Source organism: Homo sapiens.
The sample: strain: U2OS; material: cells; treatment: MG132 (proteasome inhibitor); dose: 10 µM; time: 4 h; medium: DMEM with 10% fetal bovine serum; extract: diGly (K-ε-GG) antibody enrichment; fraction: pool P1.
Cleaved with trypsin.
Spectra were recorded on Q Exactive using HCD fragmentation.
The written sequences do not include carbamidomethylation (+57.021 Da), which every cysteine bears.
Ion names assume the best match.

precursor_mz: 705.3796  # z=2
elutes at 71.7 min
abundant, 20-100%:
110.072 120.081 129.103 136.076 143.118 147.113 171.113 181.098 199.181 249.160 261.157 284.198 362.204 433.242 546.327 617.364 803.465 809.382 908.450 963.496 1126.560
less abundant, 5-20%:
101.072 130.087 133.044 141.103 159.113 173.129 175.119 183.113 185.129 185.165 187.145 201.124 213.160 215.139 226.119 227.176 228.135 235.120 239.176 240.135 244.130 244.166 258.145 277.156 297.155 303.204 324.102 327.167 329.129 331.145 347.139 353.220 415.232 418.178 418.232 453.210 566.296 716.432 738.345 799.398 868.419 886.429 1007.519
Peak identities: y1-H2O 129.103, y1-NH3 130.087, imm C(cam) 133.044, imm Y 136.076, a2 143.118, y1 147.113, b2 171.113, internal-AL 185.129, internal-IL-CO 199.181, internal-IL 227.176, internal-SVA-H2O 240.135, y2-NH3 244.130, internal-LY-CO 249.160, internal-SVA 258.145, y2 261.157, internal-LY 277.156, b3 284.198, internal-YC 324.102, internal-CSV-H2O 329.129, internal-CSV 347.139, y3 362.204, y4-H2O 415.232, internal-CSVA 418.178, y4 433.242, y5 546.327, y6 617.364, y7 716.432, y8 803.465, y9 963.496, y10 1126.560
Peptide matches:
- GILYCSVALATNK: 99%
Modifications: only the fixed ones | Formula: C62H104N16O19S | Precursor mass error: +4.4 ppm | Cleavages seen: 11 of 12 | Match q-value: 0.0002 | Protein: Copper-transporting ATPase 1 (ATP7A, Q04656) | Taxon: Homo sapiens | Order taken from the database: G1-I2